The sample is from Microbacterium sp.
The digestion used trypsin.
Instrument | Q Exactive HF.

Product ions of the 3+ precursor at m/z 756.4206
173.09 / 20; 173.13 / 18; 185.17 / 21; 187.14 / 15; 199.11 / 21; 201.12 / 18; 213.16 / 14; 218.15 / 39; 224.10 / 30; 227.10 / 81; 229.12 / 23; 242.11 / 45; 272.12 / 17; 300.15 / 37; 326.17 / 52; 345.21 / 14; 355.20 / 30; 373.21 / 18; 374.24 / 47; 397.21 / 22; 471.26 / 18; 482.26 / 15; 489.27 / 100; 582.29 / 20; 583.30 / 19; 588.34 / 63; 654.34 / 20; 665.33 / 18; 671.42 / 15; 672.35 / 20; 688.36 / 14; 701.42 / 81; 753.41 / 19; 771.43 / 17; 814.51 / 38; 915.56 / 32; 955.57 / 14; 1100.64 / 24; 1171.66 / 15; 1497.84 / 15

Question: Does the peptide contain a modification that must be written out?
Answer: Yes, it carries deamidation on N19.

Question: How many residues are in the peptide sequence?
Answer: 23 residues in total.

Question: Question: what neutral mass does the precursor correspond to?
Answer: 2266.240 Da, where the mass equals 3 times (m/z − 1.00728).

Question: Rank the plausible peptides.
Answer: ATSIVEAVPEVAGQTILVN[+0.9840]GVAK
Confidence in the match: almost certain

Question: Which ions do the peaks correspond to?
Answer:
- b2, 173.09
- internal IV-CO, 185.17
- internal PE-CO, 199.11
- y2-NH3, 201.12
- internal IV, 213.16
- y2, 218.15
- internal PE, 227.10
- internal VE, 229.12
- b3-H2O, 242.11
- internal VN[+0.9840]G, 272.12
- internal VEA, 300.15
- internal VPE, 326.17
- a4, 345.21
- b4-H2O, 355.20
- b4, 373.21
- y4, 374.24
- internal EAVP, 397.21
- y5, 489.27
- internal PEVAGQ, 582.29
- b6-H2O, 583.30
- y6, 588.34
- b7-H2O, 654.34
- b7, 672.35
- y7, 701.42
- b8-H2O, 753.41
- b8, 771.43
- y8, 814.51
- y9, 915.56
- y11, 1100.64
- y12, 1171.66

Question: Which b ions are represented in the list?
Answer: b2, b4, b7 and b8.

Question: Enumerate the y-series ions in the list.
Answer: y2, y4, y5, y6, y7, y8, y9, y11 and y12.

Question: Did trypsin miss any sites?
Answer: Missed cleavages: none.